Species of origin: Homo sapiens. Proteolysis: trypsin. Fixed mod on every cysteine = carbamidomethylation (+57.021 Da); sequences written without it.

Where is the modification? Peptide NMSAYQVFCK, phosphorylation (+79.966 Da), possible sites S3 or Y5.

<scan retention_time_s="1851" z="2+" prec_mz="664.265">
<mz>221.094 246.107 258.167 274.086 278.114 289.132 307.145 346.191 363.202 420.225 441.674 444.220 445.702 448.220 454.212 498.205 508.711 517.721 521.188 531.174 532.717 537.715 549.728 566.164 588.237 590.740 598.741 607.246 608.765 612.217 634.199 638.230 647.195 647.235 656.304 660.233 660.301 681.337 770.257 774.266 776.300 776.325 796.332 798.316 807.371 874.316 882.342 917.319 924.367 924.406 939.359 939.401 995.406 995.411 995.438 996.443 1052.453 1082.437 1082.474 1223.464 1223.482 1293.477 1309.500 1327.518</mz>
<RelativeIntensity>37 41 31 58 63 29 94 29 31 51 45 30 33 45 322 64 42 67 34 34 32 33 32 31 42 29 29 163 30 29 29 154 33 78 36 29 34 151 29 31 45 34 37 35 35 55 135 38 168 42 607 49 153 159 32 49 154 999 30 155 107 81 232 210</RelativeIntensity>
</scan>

Looking at y7^2+ at 498.205, y6 at 924.367 and y7 at 995.406, the match is with Y5, not with S3. The answer is Y5, corresponding to NMSAY(ph)QVFCK.

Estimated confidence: 99%
Annotation: 1082.44 y8; 454.21 y3; 1327.52 p; 924.37 y6; 607.25 y9^2+; 995.41 y7; 681.34 y5; 307.15 y2; 498.21 y7^2+; 874.32 b7; 647.20 b5; 532.72 y8-H2O^2+; 289.13 y2-H2O